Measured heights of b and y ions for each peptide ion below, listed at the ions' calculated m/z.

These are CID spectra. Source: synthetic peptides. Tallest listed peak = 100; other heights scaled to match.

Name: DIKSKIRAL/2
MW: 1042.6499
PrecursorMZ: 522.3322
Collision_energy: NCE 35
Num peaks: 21
203.139 1 y2
229.118 1 b2
286.674 1 b5^2
300.713 1 y5^2
343.216 1 b6^2
344.229 2 y6^2
357.213 2 b3
359.240 5 y3
408.277 65 y7^2
421.266 4 b7^2
444.245 5 b4
456.785 10 b8^2
464.819 100 y8^2
472.324 15 y4
572.340 2 b5
600.419 16 y5
685.424 2 b6
687.451 62 y6
815.546 9 y7
841.525 1 b7
912.562 1 b8

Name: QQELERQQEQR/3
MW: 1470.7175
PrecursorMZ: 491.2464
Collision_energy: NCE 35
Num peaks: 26
152.092 1 y2^2
175.119 4 y1
216.614 1 y3^2
257.124 4 b2
280.643 3 y4^2
303.178 19 y2
344.672 3 y5^2
386.167 3 b3
392.701 4 b6^2
422.723 100 y6^2
432.220 27 y3
456.730 12 b7^2
487.244 9 y7^2
520.760 2 b8^2
543.786 85 y8^2
560.279 20 y4
585.281 6 b9^2
608.307 99 y9^2
628.294 1 b5
649.310 4 b10^2
672.337 9 y10^2
688.337 11 y5
784.395 1 b6
912.453 1 b7
1040.512 1 b8
1086.565 1 y8

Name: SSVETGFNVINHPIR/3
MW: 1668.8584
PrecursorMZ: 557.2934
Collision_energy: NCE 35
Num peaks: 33
175.071 3 b2
175.119 3 y1
193.132 1 y3^2
261.661 1 y4^2
274.140 2 b3
288.203 1 y2
318.682 1 y5^2
375.224 2 y6^2
385.256 4 y3
403.182 5 b4
424.759 1 y7^2
481.780 4 y8^2
504.230 4 b5
522.315 3 y4
555.314 1 y9^2
561.251 1 b6
583.825 23 y10^2
634.349 61 y11^2
636.358 2 y5
643.312 1 b12^2
698.870 100 y12^2
708.320 1 b7
748.381 73 b14^2
748.404 73 y13^2
749.442 15 y6
822.363 1 b8
848.510 1 y7
921.431 1 b9
962.553 1 y8
1034.515 1 b10
1109.621 1 y9
1148.558 1 b11
1166.643 1 y10

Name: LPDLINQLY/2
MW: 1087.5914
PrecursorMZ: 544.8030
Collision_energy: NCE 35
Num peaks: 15
182.081 35 y1
211.144 1 b2
295.165 13 y2
326.171 3 b3
423.224 4 y3
439.255 13 b4
537.267 45 y4
552.339 28 b5
650.351 1 y5
666.382 5 b6
763.435 1 y6
794.441 31 b7
878.462 1 y7
907.525 100 b8
975.515 1 y8

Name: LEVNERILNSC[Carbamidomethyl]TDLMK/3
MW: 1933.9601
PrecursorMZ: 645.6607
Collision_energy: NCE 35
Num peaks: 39
196.122 1 y3^2
243.134 10 b2
278.153 1 y2
304.160 1 y5^2
342.202 2 b3
371.198 1 b6^2
384.175 1 y6^2
391.237 1 y3
427.691 3 y7^2
427.740 3 b7^2
456.245 1 b4
484.282 5 b8^2
484.712 5 y8^2
506.264 1 y4
541.254 4 y9^2
541.304 4 b9^2
584.820 2 b10^2
585.288 3 b5
597.797 2 y10^2
607.312 5 y5
664.835 1 b11^2
675.847 4 y11^2
715.359 1 b12^2
740.368 5 y12^2
741.389 3 b6
767.343 4 y6
772.872 2 b13^2
797.390 29 y13^2
829.414 2 b14^2
846.924 100 y14^2
854.375 8 y7
854.473 8 b7
894.935 2 b15^2
911.445 9 y15^2
967.557 1 b8
968.418 11 y8
1081.502 2 y9
1081.600 2 b9
1194.586 1 y10